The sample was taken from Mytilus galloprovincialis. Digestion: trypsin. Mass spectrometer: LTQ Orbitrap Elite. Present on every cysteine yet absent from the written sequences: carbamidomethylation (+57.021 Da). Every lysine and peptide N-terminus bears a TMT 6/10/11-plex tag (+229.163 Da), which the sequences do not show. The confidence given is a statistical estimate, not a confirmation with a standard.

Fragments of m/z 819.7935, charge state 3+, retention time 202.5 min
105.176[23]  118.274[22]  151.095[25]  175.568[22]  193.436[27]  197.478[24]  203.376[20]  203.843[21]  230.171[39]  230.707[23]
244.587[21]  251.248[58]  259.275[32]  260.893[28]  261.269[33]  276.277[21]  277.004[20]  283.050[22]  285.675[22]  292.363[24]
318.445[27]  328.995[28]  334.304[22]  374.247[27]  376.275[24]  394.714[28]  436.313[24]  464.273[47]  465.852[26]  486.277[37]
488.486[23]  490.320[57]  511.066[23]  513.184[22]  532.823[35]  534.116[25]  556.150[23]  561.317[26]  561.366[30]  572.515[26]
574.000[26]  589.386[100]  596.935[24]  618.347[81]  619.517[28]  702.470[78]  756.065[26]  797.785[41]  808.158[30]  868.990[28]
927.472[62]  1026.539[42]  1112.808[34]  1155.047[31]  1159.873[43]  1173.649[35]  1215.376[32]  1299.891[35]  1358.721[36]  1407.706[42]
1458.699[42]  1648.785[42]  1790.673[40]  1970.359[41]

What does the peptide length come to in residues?
The peptide has 19 residues.

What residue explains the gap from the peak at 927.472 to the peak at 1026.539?
A difference of 99.067 is observed; it matches valine (V), residue mass 99.068.

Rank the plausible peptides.
SFPGPPDVSESEIALLVNK
Conf.: 99%

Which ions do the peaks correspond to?
230.17 cleaved tag | 376.28 y1 | 464.27 b2 | 490.32 y2 | 561.32 b3 | 589.39 y3 | 618.35 b4 | 702.47 y4 | 927.47 b7 | 1026.54 b8 | 1458.70 b12

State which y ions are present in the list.
y1, y2, y3 and y4.

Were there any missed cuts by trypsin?
None present.

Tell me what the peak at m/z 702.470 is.
m/z 702.470 is labelled y4, which refers to the last 4 residues (LVNK), charge 1+.